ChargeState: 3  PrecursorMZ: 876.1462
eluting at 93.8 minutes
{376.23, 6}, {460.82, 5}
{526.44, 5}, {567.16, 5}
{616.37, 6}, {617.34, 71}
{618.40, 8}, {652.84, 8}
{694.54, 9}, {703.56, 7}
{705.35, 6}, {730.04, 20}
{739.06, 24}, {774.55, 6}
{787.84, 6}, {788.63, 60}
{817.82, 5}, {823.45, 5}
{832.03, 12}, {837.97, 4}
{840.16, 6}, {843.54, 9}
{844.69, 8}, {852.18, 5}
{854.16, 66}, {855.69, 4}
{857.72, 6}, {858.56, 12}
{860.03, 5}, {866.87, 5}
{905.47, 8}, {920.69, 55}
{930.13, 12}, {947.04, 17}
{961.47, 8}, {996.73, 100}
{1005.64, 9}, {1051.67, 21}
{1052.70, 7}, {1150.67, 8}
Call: [+229.1629]-IGHPAPNFK[+42.0106]ATAVMPDGQFK[+229.1629], firm, 99%
Elemental formula: C115[13C]8H190N28[15N]2O31S; Precursor mass error: +0.9 ppm; Matched intensity: 74%; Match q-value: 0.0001; Protein: Peroxiredoxin-1 (PRDX1, Q06830); Residues: 8-27; Taxon: Homo sapiens; Measured neutral mass: 2625.417 Da
What each peak is:
{376.23, 6} "y(1)", {460.82, 5} "y(6)^2+"
{526.44, 5} "none", {567.16, 5} "none"
{616.37, 6} "b(4)-H2O", {617.34, 71} "b(9)^2+"
{618.40, 8} "none", {652.84, 8} "none"
{694.54, 9} "b(11)-H2O^2+", {703.56, 7} "b(11)^2+"
{705.35, 6} "b(5)", {730.04, 20} "b(12)-H2O^2+"
{739.06, 24} "b(12)^2+", {774.55, 6} "none"
{787.84, 6} "none", {788.63, 60} "b(13)^2+"
{817.82, 5} "none", {823.45, 5} "y(5)"
{832.03, 12} "none", {837.97, 4} "none"
{840.16, 6} "none", {843.54, 9} "none"
{844.69, 8} "none", {852.18, 5} "none"
{854.16, 66} "b(14)^2+", {855.69, 4} "none"
{857.72, 6} "none", {858.56, 12} "none"
{860.03, 5} "none", {866.87, 5} "none"
{905.47, 8} "none", {920.69, 55} "y(6)"
{930.13, 12} "none", {947.04, 17} "none"
{961.47, 8} "y(15)^2+", {996.73, 100} "y(16)^2+"
{1005.64, 9} "none", {1051.67, 21} "y(7)"
{1052.70, 7} "none", {1150.67, 8} "y(8)"

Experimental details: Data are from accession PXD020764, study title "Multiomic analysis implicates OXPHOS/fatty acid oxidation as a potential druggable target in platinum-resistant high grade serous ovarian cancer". Species: Homo sapiens. Experimental condition: material: cells; health: high grade serous ovarian cancer; extract: acetyl-lysine peptide enrichment (acetylome); multiplexed conditions: cell line pairs (platinum-sensitive and resistant), carboplatin 8 h, 24 h or vehicle, plus bridge channel. The digest was prepared with trypsin. Fragmentation by CID; spectra measured on Orbitrap Fusion. Fragments were measured at unit resolution, so match them within 0.5 m/z.